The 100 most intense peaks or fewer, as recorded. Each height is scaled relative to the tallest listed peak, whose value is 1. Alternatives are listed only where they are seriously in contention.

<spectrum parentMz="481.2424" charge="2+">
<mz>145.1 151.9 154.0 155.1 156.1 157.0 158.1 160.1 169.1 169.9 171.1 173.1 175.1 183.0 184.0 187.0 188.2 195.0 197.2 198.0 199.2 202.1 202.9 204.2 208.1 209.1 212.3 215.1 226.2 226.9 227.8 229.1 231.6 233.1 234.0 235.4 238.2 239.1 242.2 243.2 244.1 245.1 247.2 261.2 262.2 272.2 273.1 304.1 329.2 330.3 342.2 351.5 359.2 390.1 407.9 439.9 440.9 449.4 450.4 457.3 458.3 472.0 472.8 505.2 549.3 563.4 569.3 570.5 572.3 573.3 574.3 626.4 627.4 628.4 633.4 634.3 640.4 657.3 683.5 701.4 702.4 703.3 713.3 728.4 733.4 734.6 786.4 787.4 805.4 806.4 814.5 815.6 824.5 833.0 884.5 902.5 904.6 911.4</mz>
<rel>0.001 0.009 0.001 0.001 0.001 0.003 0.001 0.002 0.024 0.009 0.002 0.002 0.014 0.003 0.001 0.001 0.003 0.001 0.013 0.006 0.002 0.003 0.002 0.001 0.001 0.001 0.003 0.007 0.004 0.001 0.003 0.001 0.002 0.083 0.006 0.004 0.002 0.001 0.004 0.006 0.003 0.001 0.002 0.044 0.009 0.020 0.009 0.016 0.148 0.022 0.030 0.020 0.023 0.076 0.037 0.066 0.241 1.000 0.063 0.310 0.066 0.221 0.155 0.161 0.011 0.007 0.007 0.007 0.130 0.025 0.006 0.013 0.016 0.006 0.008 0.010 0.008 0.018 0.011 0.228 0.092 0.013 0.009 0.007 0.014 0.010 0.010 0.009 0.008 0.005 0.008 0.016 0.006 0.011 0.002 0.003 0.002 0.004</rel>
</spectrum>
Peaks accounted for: 272.2 [y2 +PR], 329.2 [y3 +G], 457.3 [y4 +K], 572.3 [y5 +D], 701.4 [y6 +E], 407.9 [y7++ +I], 261.2 [b2 +M(+15.99)I], 390.1 [b3 +E], 505.2 [b4 +D], 342.2 [y6-H2O++], 233.1 [a2], 472.0 [prec-H2O++], 458.3 [y4 M+1], 573.3 [y5 M+1], 702.4 [y6 M+1]
Rank 1: M(+15.99)IEDKGPR (high, 99%)
PTMs: oxidation on M1
Molecular formula: C39H68N12O14S
Calculated monoisotopic mass: 960.4699 Da
Explained intensity: 45%

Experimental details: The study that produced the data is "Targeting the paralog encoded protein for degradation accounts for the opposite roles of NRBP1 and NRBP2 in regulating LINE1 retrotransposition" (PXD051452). This sample is of Homo sapiens origin. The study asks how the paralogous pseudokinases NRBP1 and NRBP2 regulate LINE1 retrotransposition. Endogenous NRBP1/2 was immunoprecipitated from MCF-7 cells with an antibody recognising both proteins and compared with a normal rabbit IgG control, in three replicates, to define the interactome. The sample: strain: MCF-7; material: cells; extract: immunoprecipitate, in-gel trypsin digest. For digestion, trypsin was used. Expect fragment mass errors of up to 0.5 m/z.